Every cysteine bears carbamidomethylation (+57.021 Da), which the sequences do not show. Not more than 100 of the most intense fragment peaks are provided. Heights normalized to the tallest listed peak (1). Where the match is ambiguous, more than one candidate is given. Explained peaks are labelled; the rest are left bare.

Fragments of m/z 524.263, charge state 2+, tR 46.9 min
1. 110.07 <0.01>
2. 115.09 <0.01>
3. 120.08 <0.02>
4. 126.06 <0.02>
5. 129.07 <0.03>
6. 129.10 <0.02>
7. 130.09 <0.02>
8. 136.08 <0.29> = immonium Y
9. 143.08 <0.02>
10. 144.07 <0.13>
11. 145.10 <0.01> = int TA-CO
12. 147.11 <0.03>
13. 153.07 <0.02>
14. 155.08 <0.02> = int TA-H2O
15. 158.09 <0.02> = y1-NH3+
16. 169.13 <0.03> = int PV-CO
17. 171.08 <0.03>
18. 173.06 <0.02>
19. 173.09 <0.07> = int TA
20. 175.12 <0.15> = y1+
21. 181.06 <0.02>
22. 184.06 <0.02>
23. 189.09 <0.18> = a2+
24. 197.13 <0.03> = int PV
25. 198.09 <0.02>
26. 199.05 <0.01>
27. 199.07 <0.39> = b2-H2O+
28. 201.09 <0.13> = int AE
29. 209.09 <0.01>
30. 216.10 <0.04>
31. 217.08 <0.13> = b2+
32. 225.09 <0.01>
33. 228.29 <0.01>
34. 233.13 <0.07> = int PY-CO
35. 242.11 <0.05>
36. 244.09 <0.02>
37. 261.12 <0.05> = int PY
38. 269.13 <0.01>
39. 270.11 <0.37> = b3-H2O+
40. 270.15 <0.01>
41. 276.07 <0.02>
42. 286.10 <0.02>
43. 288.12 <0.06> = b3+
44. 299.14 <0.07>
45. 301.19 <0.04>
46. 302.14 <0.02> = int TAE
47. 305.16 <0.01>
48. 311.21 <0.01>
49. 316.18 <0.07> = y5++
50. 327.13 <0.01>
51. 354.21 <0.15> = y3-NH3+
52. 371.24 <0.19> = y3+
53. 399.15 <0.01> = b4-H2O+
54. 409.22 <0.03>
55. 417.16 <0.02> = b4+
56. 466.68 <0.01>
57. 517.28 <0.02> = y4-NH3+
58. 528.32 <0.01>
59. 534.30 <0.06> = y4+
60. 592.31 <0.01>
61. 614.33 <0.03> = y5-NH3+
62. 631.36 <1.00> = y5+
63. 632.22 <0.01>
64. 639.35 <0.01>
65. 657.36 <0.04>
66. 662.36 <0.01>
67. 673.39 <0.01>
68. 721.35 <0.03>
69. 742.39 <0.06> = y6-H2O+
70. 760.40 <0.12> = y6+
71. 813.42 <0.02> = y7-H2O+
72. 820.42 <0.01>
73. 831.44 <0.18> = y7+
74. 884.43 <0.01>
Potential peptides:
1. N[Deamidated]TAEPYPVR - fairly confident, 90%
Theoretical neutral mass: 1046.5033 Da
Explained intensity: 80%
Cleavages seen: 6 of 8
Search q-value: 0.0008
Order not fixed by the main ion series: N1-T2, P7-V8

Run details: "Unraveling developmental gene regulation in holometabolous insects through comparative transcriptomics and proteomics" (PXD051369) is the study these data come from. The origin of the sample is Bombyx mori. Recorded for this sample: material: whole animal; time: egg, freshly laid (white); stage: egg. Digestion enzyme: trypsin. The spectra come from Orbitrap Exploris 480, and fragmentation was by HCD.